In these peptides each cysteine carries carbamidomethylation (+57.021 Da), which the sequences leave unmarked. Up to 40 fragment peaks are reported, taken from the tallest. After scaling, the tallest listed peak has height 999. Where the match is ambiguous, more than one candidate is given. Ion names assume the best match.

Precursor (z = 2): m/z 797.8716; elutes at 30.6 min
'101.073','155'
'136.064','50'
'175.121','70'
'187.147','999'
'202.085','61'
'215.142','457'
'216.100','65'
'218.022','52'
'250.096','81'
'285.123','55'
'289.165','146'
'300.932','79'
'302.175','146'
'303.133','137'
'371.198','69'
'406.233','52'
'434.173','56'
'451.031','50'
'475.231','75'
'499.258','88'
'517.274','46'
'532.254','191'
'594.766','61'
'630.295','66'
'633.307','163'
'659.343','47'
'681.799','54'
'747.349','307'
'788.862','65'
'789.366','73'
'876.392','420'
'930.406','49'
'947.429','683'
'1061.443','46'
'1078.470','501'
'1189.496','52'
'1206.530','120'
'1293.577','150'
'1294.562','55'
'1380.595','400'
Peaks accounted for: y1 175.121 | y2 289.165 | y4 475.231 | y5 532.254 | y6 633.307 | y7 747.349 | y8 876.392 | y9 947.429 | y10 1078.470 | y11 1206.530 | y13 1380.595 | b2 215.142 | b3 302.175 | y9-NH3 930.406 | y10-NH3 1061.443 | y11-NH3 1189.496 | y11-H2O++ 594.766 | y13-H2O++ 681.799 | b4-H2O 371.198 | b5-H2O 499.258 | b6-H2O 630.295 | a2 187.147 | precursor-H2O++ 788.862 | internal SQ 216.100 | internal SSQ-H2O 285.123 | internal SSQ 303.133 | internal SSQM 434.173 | imm Q 101.073 | precursor-H2O++ isotope 789.366
Best candidate: TISSQMAENTGGENR 99%
PTMs: none | Calculated mass: 1593.7053 Da | Mass error: +14.6 ppm | Bonds covered: 12 of 14 | Peptide ends: one end was not made by the enzyme | Residues whose order the peaks leave open: T1-I2, G12-E13

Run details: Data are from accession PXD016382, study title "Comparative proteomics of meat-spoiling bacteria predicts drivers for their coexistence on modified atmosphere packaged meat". Sample details: material: bacterial cells; medium: meat simulation medium; time: exponential growth phase. The protein sample was treated with trypsin for digestion. Instrument: Q Exactive HF-X, HCD.